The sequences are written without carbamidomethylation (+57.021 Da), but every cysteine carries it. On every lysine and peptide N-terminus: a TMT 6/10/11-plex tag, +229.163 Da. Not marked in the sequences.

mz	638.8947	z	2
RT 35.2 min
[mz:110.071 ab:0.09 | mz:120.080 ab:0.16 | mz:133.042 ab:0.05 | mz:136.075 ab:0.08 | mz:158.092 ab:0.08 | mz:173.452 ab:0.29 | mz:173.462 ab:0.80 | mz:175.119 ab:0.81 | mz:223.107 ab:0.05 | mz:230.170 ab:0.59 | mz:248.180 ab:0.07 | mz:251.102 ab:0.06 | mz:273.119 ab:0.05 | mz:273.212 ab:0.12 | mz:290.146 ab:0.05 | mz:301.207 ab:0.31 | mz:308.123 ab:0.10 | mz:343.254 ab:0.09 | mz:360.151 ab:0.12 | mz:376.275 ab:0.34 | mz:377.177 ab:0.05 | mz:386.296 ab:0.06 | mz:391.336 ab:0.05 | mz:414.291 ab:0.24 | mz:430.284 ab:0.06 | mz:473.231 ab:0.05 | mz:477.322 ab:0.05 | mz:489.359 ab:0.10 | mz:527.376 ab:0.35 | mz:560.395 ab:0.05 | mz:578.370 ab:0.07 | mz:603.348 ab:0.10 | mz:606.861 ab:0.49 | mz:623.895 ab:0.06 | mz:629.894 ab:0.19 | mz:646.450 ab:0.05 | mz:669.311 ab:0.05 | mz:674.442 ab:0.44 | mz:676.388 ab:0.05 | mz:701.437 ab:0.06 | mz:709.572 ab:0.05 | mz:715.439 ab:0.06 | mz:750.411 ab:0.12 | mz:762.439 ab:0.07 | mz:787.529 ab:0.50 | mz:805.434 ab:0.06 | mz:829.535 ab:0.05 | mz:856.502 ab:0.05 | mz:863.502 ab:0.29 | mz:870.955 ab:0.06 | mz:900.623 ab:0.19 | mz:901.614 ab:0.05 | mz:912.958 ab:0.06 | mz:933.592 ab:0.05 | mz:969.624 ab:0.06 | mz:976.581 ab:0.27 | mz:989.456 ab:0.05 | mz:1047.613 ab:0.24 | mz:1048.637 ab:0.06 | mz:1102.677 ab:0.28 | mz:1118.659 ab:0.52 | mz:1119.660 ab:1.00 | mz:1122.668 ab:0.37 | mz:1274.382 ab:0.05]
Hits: {"AILFLLSDR": 0.99}
PTMs: only the fixed ones
Elemental formula: C57[13C]4H102N13[15N]O15
Calculated mass: 1275.7754 Da
Precursor error: -0.4 ppm
Share of listed intensity explained: 48%
Protein: L-xylulose reductase (DCXR, Q7Z4W1)
Position in protein: 218-226
Annotation:
[mz:110.071 ab:0.09 (?) | mz:120.080 ab:0.16 (imm(F)) | mz:133.042 ab:0.05 (?) | mz:136.075 ab:0.08 (?) | mz:158.092 ab:0.08 (y1-NH3) | mz:173.452 ab:0.29 (?) | mz:173.462 ab:0.80 (?) | mz:175.119 ab:0.81 (y1) | mz:223.107 ab:0.05 (?) | mz:230.170 ab:0.59 (tag ion) | mz:248.180 ab:0.07 (?) | mz:251.102 ab:0.06 (?) | mz:273.119 ab:0.05 (y2-NH3) | mz:273.212 ab:0.12 (a1) | mz:290.146 ab:0.05 (y2) | mz:301.207 ab:0.31 (b1) | mz:308.123 ab:0.10 (?) | mz:343.254 ab:0.09 (?) | mz:360.151 ab:0.12 (y3-NH3) | mz:376.275 ab:0.34 (?) | mz:377.177 ab:0.05 (y3) | mz:386.296 ab:0.06 (a2) | mz:391.336 ab:0.05 (?) | mz:414.291 ab:0.24 (b2) | mz:430.284 ab:0.06 (?) | mz:473.231 ab:0.05 (y4-NH3) | mz:477.322 ab:0.05 (?) | mz:489.359 ab:0.10 (?) | mz:527.376 ab:0.35 (b3) | mz:560.395 ab:0.05 (?) | mz:578.370 ab:0.07 (?) | mz:603.348 ab:0.10 (y5) | mz:606.861 ab:0.49 (?) | mz:623.895 ab:0.06 (?) | mz:629.894 ab:0.19 (parent-H2O 2+) | mz:646.450 ab:0.05 (a4) | mz:669.311 ab:0.05 (?) | mz:674.442 ab:0.44 (b4) | mz:676.388 ab:0.05 (?) | mz:701.437 ab:0.06 (?) | mz:709.572 ab:0.05 (?) | mz:715.439 ab:0.06 (?) | mz:750.411 ab:0.12 (y6) | mz:762.439 ab:0.07 (?) | mz:787.529 ab:0.50 (b5) | mz:805.434 ab:0.06 (?) | mz:829.535 ab:0.05 (?) | mz:856.502 ab:0.05 (?) | mz:863.502 ab:0.29 (y7) | mz:870.955 ab:0.06 (?) | mz:900.623 ab:0.19 (b6) | mz:901.614 ab:0.05 (?) | mz:912.958 ab:0.06 (?) | mz:933.592 ab:0.05 (?) | mz:969.624 ab:0.06 (b7-H2O) | mz:976.581 ab:0.27 (y8) | mz:989.456 ab:0.05 (?) | mz:1047.613 ab:0.24 (?) | mz:1048.637 ab:0.06 (?) | mz:1102.677 ab:0.28 (b8) | mz:1118.659 ab:0.52 (?) | mz:1119.660 ab:1.00 (?) | mz:1122.668 ab:0.37 (?) | mz:1274.382 ab:0.05 (?)]

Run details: The biological source of the sample is Homo sapiens. Experimental condition: material: sperm from semen; clinical group: normal. The proteins had been digested by trypsin. The instrument was Orbitrap Fusion, and the fragmentation method was HCD.